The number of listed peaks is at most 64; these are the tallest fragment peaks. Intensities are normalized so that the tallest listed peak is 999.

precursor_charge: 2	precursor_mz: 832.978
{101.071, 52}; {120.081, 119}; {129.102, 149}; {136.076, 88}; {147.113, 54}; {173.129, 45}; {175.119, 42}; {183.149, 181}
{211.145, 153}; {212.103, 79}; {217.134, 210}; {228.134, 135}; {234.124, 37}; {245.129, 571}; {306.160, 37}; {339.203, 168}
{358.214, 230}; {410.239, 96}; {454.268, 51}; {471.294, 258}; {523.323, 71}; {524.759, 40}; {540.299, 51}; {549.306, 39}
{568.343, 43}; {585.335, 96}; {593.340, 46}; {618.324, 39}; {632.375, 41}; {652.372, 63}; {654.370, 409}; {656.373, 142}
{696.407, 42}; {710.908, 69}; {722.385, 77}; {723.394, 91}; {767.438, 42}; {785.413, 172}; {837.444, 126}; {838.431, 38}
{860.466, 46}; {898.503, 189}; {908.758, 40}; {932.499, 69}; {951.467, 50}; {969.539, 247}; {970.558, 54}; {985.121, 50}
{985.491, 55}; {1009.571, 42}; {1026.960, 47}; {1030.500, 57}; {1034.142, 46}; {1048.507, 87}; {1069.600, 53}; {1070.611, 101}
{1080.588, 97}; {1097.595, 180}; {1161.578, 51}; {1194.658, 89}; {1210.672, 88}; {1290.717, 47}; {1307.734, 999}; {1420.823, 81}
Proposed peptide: FPIPLQALEANPNLK
Reliability: 99%
Mods: none
Molecular formula: C78H125N19O21
Calculated mass: 1663.9297 Da
Share of listed intensity explained: 77%
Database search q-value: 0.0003
From protein: RagB/SusD domain-containing protein (Celly_2430, F0RHI1)
Residues: 492-506
Stretches of unproven order: F1-P2, P12-L14
Identified fragments: {"101.071": "immonium Q", "120.081": "immonium F", "129.102": "y1-H2O", "147.113": "y1", "183.149": "int. PI-CO", "211.145": "int. PI", "212.103": "int. NP", "217.134": "a2", "228.134": "int. NL", "245.129": "b2", "339.203": "int. PLQ", "358.214": "b3", "410.239": "int. PLQA", "454.268": "y4-NH3", "471.294": "y4", "523.323": "int. PLQAL", "540.299": "y10-H2O++", "549.306": "y10++", "568.343": "b5", "585.335": "y5", "654.370": "y12++", "656.373": "y6", "696.407": "b6", "710.908": "y13++", "767.438": "b7", "785.413": "y7", "898.503": "y8", "969.539": "y9", "1009.571": "b9", "1097.595": "y10", "1194.658": "b11", "1210.672": "y11", "1290.717": "y12-NH3", "1307.734": "y12", "1420.823": "y13"}

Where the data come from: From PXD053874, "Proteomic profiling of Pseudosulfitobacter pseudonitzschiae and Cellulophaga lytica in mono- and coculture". The study's record names Cellulophaga lytica and Pseudosulfitobacter pseudonitzschiae. Sample conditions: material: cells from agar colonies; medium: RMAR agar (1.2% agar). The digestion used trypsin. Tandem mass spectra were obtained on Orbitrap Exploris 480 by means of HCD fragmentation.